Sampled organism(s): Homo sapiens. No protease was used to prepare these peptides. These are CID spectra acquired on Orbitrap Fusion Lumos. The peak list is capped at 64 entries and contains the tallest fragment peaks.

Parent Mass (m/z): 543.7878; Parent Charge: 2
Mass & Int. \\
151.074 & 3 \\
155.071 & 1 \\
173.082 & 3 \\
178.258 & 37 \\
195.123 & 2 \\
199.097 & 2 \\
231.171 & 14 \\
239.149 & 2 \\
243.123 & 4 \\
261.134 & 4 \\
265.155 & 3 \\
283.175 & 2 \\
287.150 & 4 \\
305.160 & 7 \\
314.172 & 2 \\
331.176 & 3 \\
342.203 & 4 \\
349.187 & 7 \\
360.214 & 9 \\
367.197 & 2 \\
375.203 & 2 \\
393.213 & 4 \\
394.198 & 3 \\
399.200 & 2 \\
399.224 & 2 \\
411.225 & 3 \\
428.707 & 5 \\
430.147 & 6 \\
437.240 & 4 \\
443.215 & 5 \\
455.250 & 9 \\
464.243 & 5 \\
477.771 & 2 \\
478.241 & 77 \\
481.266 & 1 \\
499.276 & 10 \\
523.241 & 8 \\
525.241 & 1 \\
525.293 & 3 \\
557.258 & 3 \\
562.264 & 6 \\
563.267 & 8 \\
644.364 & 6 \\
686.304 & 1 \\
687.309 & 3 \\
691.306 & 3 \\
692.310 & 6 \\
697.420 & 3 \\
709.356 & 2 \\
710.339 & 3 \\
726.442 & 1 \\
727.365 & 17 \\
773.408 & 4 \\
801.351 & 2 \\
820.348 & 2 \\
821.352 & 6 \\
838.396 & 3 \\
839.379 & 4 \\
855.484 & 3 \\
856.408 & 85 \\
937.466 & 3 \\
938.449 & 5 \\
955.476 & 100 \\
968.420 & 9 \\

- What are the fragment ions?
  231.171 y2
314.172 b3
342.203 y3-H2O
360.214 y3
399.224 int(GLEV)
443.215 b4
557.258 b5
644.364 y6
709.356 b7-H2O
710.339 b7-NH3
727.365 b7
773.408 y7
838.396 b8-H2O
839.379 b8-NH3
856.408 b8
937.466 b9-H2O
938.449 b9-NH3
955.476 b9

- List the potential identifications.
  IAEENGLEVL
Probability correct: 99%
Lower-ranked matches: none close
Further peaks fit a co-eluting peptide: GQVNYEEFV, 2+, precursor 542.75. Ions: y2 265.155, y3 394.198, b4 399.200, y4 523.241, b5 562.264, y5 686.304, b6 691.306, b7 820.348